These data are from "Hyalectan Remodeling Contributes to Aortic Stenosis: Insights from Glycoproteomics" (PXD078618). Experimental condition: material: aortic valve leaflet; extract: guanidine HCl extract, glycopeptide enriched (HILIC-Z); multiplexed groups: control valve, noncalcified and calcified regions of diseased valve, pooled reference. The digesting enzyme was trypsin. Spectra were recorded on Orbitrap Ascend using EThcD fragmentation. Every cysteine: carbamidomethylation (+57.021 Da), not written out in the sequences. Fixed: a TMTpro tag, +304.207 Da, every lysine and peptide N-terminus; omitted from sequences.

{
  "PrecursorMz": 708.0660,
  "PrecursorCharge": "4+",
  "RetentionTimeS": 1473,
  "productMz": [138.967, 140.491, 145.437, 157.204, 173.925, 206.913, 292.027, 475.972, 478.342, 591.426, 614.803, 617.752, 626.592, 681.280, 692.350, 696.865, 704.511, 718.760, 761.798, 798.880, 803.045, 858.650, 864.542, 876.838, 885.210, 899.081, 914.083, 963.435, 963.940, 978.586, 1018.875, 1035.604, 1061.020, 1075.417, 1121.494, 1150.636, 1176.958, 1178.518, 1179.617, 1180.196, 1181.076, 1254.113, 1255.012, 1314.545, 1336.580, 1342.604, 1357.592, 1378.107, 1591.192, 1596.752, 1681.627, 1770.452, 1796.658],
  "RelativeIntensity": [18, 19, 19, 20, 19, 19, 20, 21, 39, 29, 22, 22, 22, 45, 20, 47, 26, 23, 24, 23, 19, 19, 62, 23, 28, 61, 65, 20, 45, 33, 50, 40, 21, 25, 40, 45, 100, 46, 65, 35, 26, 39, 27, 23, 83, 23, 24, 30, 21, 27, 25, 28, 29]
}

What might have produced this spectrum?
1. RLLCNGDNDCGDQSDEANCRR, 99%

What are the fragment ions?
z20 2+ 1176.958
c20 2+ 1336.580
c4 864.542
c18 2+ 1178.518
c14 2+ 963.940
c7 1150.636
c17 2+ 1121.494
c6 1035.604
c1 478.342
c5 978.586
c2 591.426
z15+H 1796.658
c11 1596.752
c3 704.511
z14+H 1681.627
c11 2+ 798.880
z10 2+ 617.752

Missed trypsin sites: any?
Uncut after R1 and R20; total 2.

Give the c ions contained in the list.
c1, c2, c3, c4, c5, c6, c7, c11, c14, c17, c18 and c20.

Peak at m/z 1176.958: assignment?
The ion observed at m/z 1176.958 is z20 2+. It represents the last 20 residues (LLCNGDNDCGDQSDEANCRR), charge 2+.